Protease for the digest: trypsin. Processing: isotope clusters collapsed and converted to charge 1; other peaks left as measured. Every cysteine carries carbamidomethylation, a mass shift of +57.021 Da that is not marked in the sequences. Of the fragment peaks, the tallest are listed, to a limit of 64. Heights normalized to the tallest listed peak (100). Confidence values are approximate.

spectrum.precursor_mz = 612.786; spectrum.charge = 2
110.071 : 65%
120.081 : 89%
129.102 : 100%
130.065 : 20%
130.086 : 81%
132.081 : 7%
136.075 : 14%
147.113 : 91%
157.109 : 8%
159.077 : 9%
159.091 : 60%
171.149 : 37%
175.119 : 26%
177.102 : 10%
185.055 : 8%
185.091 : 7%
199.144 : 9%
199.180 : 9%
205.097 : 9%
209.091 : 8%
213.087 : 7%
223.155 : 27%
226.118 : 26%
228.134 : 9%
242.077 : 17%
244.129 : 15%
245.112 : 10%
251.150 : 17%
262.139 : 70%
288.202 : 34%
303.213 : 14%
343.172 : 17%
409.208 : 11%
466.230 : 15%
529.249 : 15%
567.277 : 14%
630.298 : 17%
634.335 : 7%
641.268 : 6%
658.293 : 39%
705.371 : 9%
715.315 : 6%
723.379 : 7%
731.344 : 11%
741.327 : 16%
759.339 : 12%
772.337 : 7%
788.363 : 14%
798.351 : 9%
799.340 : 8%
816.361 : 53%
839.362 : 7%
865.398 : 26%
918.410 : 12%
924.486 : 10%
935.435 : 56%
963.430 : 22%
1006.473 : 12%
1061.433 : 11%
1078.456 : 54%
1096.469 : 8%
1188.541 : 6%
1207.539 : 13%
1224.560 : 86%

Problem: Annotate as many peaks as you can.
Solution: imm(F) 120.081 | y1-H2O 129.102 | y1-NH3 130.086 | y1 147.113 | internal TG 159.077 | imm(W) 159.091 | internal GF-CO 177.102 | internal GF 205.097 | y2-H2O 244.129 | y2-NH3 245.112 | y2 262.139 | b3 343.172 | y3 409.208 | y4 466.230 | b4 529.249 | y5 567.277 | a5 630.298 | b5-NH3 641.268 | b5 658.293 | a6 731.344 | b6-H2O 741.327 | b6 759.339 | a7 788.363 | b7-H2O 798.351 | b7-NH3 799.340 | b7 816.361 | a8 935.435 | b8 963.430 | b9-NH3 1061.433 | b9 1078.456 | precursor 1224.560

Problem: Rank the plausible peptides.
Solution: RGEWETGFDK
Estimated confidence: 99%
Alternative assignments: nothing close